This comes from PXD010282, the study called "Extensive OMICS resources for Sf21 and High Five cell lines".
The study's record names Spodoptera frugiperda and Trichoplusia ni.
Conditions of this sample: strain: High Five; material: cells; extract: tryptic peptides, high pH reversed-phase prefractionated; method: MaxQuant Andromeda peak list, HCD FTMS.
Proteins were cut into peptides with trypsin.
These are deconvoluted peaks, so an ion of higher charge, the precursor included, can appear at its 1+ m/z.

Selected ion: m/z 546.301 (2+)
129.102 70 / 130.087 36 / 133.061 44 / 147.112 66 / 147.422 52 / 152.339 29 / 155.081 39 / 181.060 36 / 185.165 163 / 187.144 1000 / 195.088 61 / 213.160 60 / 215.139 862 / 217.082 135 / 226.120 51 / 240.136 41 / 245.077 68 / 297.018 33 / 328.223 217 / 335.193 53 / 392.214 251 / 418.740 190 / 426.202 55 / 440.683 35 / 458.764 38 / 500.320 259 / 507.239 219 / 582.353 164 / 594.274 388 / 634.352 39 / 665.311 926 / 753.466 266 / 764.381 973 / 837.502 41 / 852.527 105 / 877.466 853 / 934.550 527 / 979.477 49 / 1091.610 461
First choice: TLIVASN[+0.9840]GSTK
Chance of being right: 99%
Mods: deamidation on N7 | Chemical formula: C46H82N12O18 | Calculated mass: 1090.5870 Da | Backbone bonds with an ion: 8 of 10 | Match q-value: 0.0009 | Neutral mass: 1090.587 Da | Residues whose order the peaks leave open: T1-L2, S9-T10
Fragment assignments: 147.112 y1 +K, 335.193 y3 +ST, 392.214 y4 +G, 507.239 y5 +N[+0.9840], 594.274 y6 +S, 665.311 y7 +A, 764.381 y8 +V, 877.466 y9 +I, 215.139 b2 +TL, 328.223 b3 +I, 129.102 y1-H2O, 130.087 y1-NH3, 187.144 a2, 185.165 internal-IV-CO, 213.160 internal-IV